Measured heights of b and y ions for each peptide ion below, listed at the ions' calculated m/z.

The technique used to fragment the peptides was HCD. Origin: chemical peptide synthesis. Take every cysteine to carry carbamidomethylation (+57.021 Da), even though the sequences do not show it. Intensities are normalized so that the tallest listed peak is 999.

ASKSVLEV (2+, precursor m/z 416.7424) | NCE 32
118.09	999	y1
159.08	61	b2
247.13	61	y2
287.17	92	b3
374.20	92	b4
473.27	316	b5
586.36	316	b6
674.41	71	y6
715.40	122	b7
761.44	51	y7

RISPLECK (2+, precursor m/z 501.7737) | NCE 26
147.11	190	y1
270.19	30	b2
307.14	719	y2
348.71	50	b6²⁺
357.22	100	b3
436.19	60	y3
567.36	220	b5
646.32	60	y5
696.40	999	b6
733.35	30	y6
846.44	30	y7
856.43	250	b7

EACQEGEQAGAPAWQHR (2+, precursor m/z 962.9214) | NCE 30
175.12	240	y1
201.09	20	b2
312.18	270	y2
361.12	110	b3
440.24	190	y3
489.18	40	b4
618.22	50	b5
626.32	160	y4
675.24	30	b6
794.41	999	y6
804.28	40	b7
865.44	130	y7
922.46	519	y8
993.50	380	y9
1003.38	30	b9
1121.56	190	y10
1250.60	40	y11
1307.62	190	y12
1436.67	40	y13

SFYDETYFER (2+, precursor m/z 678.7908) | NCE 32
175.12	220	y1
235.11	460	b2
304.16	80	y2
398.17	30	b3
451.23	180	y3
513.20	30	b4
614.29	280	y4
715.34	470	y5
844.38	559	y6
959.41	939	y7
1122.47	999	y8

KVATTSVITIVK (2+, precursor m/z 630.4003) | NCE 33
147.11	243	y1
228.17	175	b2
246.18	256	y2
299.21	81	b3
359.27	81	y3
400.26	27	b4
400.75	13	b8²⁺
451.27	81	b9²⁺
460.31	229	y4
501.30	27	b5
573.40	121	y5
588.34	27	b6
672.47	40	y6
687.40	135	b7
759.50	148	y7
800.49	94	b8
860.55	202	y8
901.54	229	b9
961.59	283	y9
1014.62	189	b10
1032.63	999	y10
1113.69	54	b11
1131.70	310	y11

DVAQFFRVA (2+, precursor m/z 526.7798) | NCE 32
189.12	50	y2
215.10	569	b2
286.14	150	b3
345.22	130	y3
414.20	40	b4
492.29	310	y4
639.36	999	y5
767.42	500	y6
838.46	959	y7
864.44	50	b7

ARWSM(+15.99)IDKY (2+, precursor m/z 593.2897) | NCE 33
182.08	216	y1
228.15	82	b2
269.65	31	y4²⁺
310.18	474	y2
324.65	51	b5²⁺
414.22	41	b3
425.20	113	y3
438.71	41	b7²⁺
501.26	124	b4
502.75	41	b8²⁺
648.29	453	b5
761.38	402	b6
876.40	999	b7
1004.50	72	b8

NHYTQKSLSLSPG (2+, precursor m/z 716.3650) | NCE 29
173.09	999	y2
252.11	390	b2
260.12	320	y3
415.17	160	b3
460.24	20	y5
486.75	20	b8²⁺
516.22	50	b4
530.26	50	b9²⁺
586.81	40	b10²⁺
630.32	140	b11²⁺
644.28	80	b5
659.34	20	y12²⁺
678.85	30	b12²⁺
772.37	40	b6
788.45	20	y8
859.41	40	b7
916.51	10	y9
972.49	50	b8
1017.56	50	y10
1059.52	40	b9
1172.61	110	b10
1180.62	70	y11
1259.64	230	b11

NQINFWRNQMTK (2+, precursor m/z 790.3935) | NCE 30
147.11	176	y1
243.11	999	b2
248.16	411	y2
356.19	294	b3
379.20	118	y3
470.24	59	b4
601.30	118	b9²⁺
612.80	118	y9²⁺
669.34	235	y10²⁺
777.40	176	y6
963.48	235	y7
1110.55	176	y8
1201.59	118	b9
1224.59	470	y9
1332.63	176	b10
1337.68	176	y10